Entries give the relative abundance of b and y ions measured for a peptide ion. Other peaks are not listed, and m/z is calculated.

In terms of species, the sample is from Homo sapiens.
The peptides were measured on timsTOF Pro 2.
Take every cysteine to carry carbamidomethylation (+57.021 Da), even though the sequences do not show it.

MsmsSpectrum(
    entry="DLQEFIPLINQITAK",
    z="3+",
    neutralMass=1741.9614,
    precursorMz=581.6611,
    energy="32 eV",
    mz_array=[900.551,746.372,674.383,633.288,357.177],
    intensity_array=[56.64,62.94,93.70,81.10,100.00],
    label=["y8","b6","y6","b5","b3"]
)

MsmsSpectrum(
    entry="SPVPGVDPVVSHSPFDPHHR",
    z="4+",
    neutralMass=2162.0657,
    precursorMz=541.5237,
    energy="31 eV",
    mz_array=[1216.561,1129.529,992.470,940.464,905.438,891.937,848.451,756.379,749.383,661.316,658.318,652.330,608.784,565.268,546.290,537.303,496.738,453.222,449.237,404.696,331.162,312.178,284.160],
    intensity_array=[46.04,37.79,60.84,49.83,21.30,49.83,34.01,9.62,15.12,17.53,54.64,34.72,57.71,35.74,100.00,52.93,72.51,38.48,70.12,51.22,34.72,47.78,70.80],
    label=["y10","y9","y8","y17(2+)","y7","y16(2+)","b9","y13(2+)","b8","y5","y11(2+)","b7","y10(2+)","y9(2+)","y4","b6","y8(2+)","y7(2+)","y3","y6(2+)","y5(2+)","y2","b3"]
)

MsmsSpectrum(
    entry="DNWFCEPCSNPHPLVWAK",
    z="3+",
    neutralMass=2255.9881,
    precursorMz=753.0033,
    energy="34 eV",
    mz_array=[1148.621,1014.466,947.546,921.427,850.493,847.893,713.434,703.356,654.830,616.382,563.225,503.298,474.277,416.156,404.229],
    intensity_array=[65.62,80.52,58.98,69.24,45.63,81.01,73.83,88.18,75.88,97.41,87.16,43.07,86.13,100.00,70.26],
    label=["y10","y16(2+)","y8","y15(2+)","y7","y14(2+)","y6","y12(2+)","y11(2+)","y5","b4","y4","y8(2+)","b3","y3"]
)

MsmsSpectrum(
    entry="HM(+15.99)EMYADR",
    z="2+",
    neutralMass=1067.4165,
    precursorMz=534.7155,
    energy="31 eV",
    mz_array=[931.365,784.329,779.285,655.287,545.185,524.246,361.183,285.102],
    intensity_array=[70.85,100.00,45.73,74.37,42.72,44.21,86.91,65.82],
    label=["y7","y6","b6","y5","b4","y4","y3","b2"]
)

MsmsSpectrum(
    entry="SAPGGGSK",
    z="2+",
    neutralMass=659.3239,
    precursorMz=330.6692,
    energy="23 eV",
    mz_array=[573.299,502.262,405.209,348.188,291.166,234.145],
    intensity_array=[41.50,100.00,65.28,50.68,27.88,50.00],
    label=["y7","y6","y5","y4","y3","y2"]
)

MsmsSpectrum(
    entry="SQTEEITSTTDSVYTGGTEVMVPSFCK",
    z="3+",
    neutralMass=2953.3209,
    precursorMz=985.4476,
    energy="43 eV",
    mz_array=[1643.728,1412.655,1311.607,1254.586,1193.517,1096.517,967.474,881.413,876.395,868.406,789.362,788.363,737.365,706.831,688.315,638.297,575.231,541.244,454.212,446.188,369.186,317.146,307.143],
    intensity_array=[20.76,26.22,24.32,17.76,13.66,26.51,42.36,31.96,19.40,22.13,35.25,12.84,21.31,36.33,68.60,100.00,21.03,28.69,38.26,33.89,54.64,18.31,50.29],
    label=["b15","y13","y12","y11","b11","y9","y8","y16(2+)","b8","y7","b7","y14(2+)","y6","y13(2+)","b6","y5","b5","y4","y3","b4","y6(2+)","b3","y2"]
)

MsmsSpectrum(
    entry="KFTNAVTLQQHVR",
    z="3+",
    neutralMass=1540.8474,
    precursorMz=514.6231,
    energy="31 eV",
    mz_array=[1003.557,980.564,881.495,780.448,762.414,684.375,667.363,661.367,633.849,562.298,539.305,491.261,490.785,441.251,411.246,381.711],
    intensity_array=[48.54,73.10,73.68,46.19,38.01,45.02,61.43,70.75,15.78,39.18,74.85,36.84,100.00,94.73,73.68,26.32],
    label=["b9","y8","y7","y6","b7","b12(2+)","y5","b6","y11(2+)","b5","y4","b4","y8(2+)","y7(2+)","y3","b7(2+)"]
)

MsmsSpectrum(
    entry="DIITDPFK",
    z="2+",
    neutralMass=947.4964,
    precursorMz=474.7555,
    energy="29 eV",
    mz_array=[720.393,607.309,506.261,391.234,294.181],
    intensity_array=[100.00,32.28,68.55,62.01,48.85],
    label=["y6","y5","y4","y3","y2"]
)

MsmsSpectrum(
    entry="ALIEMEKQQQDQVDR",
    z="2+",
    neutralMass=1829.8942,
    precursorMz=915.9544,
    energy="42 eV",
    mz_array=[1016.476,943.492,687.338,632.300,558.296,517.273,427.255],
    intensity_array=[51.51,57.03,72.41,67.48,60.74,100.00,63.18],
    label=["y8","b8","b6","y5","b5","y4","b4"]
)